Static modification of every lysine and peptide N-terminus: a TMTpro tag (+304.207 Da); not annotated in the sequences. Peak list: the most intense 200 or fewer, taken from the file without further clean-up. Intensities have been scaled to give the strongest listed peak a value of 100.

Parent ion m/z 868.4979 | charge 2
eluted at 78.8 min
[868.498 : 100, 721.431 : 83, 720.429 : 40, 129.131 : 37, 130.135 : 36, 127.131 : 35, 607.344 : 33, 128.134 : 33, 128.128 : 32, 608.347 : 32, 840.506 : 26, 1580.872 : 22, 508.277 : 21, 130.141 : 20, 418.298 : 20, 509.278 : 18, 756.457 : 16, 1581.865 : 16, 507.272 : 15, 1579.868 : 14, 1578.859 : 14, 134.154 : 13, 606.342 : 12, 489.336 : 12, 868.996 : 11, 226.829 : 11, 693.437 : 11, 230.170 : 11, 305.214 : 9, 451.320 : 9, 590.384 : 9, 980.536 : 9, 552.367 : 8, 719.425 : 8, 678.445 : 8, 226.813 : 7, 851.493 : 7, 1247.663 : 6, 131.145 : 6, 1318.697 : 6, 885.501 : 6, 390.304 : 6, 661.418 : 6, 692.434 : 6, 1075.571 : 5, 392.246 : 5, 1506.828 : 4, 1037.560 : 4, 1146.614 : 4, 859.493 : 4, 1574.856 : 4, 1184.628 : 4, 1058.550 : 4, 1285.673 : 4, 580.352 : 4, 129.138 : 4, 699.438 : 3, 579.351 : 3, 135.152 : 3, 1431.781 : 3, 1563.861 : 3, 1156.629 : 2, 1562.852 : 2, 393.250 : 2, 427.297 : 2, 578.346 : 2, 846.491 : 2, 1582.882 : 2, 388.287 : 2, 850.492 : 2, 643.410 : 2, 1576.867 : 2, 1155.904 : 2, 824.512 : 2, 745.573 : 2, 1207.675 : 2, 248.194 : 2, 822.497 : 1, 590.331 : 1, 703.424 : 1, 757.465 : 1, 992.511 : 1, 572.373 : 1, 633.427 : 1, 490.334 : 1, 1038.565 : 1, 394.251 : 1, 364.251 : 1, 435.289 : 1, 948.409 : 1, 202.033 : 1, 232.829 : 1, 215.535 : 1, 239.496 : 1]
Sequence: LATAW(kyn)EGFTK [good, 90%]
Formula: C68[13C]14H128N14[15N]4O22; Theoretical neutral mass: 1734.9802 Da; Intensity explained: 52%; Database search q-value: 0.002; Measured neutral mass: 1734.981 Da; Stretches of unproven order: none
What each peak is:
p^2: 868.498
tag reporter: 129.131
tag reporter: 130.135
tag reporter: 127.131
tag reporter: 128.134
tag reporter: 128.128
tag reporter: 130.141
b1: 418.298
y4: 756.457
tag reporter: 134.154
b2: 489.336
p^2+i: 868.996
intact tag: 305.214
y1: 451.320
b3: 590.384
b6: 980.536
y2: 552.367
b5: 851.493
y8: 1247.663
tag reporter: 131.145
y9: 1318.697
y5: 885.501
a1: 390.304
b4: 661.418
y6: 1075.571
b7: 1037.560
y7: 1146.614
p-18^2: 859.493
b8: 1184.628
y6-17: 1058.550
b9: 1285.673
tag reporter: 129.138
y3: 699.438
tag reporter: 135.152
a8: 1156.629
b4-18: 643.410
y4+i: 757.465
b3-18: 572.373
a4: 633.427
b2+i: 490.334
b7+i: 1038.565

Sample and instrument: Digestion: trypsin. Mass spectrometer: Orbitrap Fusion Lumos.